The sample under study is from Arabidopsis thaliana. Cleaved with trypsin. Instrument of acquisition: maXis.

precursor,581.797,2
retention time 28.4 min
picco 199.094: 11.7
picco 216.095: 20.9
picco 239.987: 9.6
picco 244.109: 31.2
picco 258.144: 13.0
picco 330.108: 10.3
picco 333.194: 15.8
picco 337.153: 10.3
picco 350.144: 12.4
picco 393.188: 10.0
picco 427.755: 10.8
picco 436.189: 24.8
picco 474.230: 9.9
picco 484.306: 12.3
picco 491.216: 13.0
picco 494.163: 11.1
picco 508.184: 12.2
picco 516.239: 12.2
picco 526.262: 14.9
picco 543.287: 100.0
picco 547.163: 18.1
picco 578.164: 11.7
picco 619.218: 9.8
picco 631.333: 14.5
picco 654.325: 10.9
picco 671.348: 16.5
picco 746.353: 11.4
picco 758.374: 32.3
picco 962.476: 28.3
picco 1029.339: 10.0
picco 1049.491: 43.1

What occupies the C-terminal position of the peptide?
R = arginine.

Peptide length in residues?
Number of residues: 11.

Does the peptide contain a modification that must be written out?
No, none to report.

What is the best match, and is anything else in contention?
LSGFSQPPSSR
Assignment confidence: 99%

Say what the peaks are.
int. SQ	216.095
b3	258.144
b5-H2O	474.230
y10-H2O²⁺	516.239
y5-NH3	526.262
y5	543.287
y6-NH3	654.325
y6	671.348
y7	758.374
y9	962.476
y10	1049.491